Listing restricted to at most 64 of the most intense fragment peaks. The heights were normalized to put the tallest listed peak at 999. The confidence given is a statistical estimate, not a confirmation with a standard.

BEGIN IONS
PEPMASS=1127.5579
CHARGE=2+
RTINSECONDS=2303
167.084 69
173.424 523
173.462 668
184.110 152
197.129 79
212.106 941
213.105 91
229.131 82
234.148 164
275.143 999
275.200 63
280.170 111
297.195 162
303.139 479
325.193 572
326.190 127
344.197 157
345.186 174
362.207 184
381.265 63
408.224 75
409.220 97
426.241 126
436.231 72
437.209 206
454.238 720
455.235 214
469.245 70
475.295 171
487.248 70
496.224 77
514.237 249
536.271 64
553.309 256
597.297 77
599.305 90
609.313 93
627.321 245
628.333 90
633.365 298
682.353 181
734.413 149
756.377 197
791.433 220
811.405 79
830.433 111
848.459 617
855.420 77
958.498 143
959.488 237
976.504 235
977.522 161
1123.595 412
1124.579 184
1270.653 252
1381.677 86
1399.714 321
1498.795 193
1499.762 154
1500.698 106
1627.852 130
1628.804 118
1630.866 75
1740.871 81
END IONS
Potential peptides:
1. (+26)-EFPNLEVEFFQGGTGTLQSK | 0.90
Mods: an acetaldehyde adduct on the N-terminus | Calculated monoisotopic mass: 2253.0954 Da | Matched intensity: 69% | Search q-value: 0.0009 | From protein: ABC transporter, solute-binding protein (HMPREF0397_0121, D5RA86) | Taxon: Fusobacterium nucleatum | Order taken from the database: E1-F2, P3-N4, G15-T16, S19-K20
Fragment assignments: 184.110 = int. PN-CO, 212.106 = int. PN, 234.148 = y2+, 275.143 = a2+, 303.139 = b2+, 325.193 = int. PNL, 344.197 = y3-H2O+, 345.186 = y3-NH3+, 362.207 = y3+, 454.238 = int. PNLE, 475.295 = y4+, 496.224 = b4-H2O+, 514.237 = b4+, 553.309 = int. PNLEV, 609.313 = b5-H2O+, 627.321 = b5+, 633.365 = y6+, 682.353 = int. PNLEVE, 734.413 = y7+, 756.377 = b6+, 791.433 = y8+, 830.433 = y9-H2O+, 848.459 = y9+, 855.420 = b7+, 958.498 = y10-H2O+, 959.488 = y10-NH3+, 976.504 = y10+, 1123.595 = y11+, 1270.653 = y12+, 1381.677 = y13-H2O+, 1399.714 = y13+, 1498.795 = y14+, 1740.871 = y16+

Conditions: Species sampled: Fusobacterium nucleatum subsp. nucleatum ATCC 23726. Experimental condition: strain: ATCC 23726. The enzyme used for digestion was trypsin. Spectra were recorded on Orbitrap Fusion using HCD fragmentation.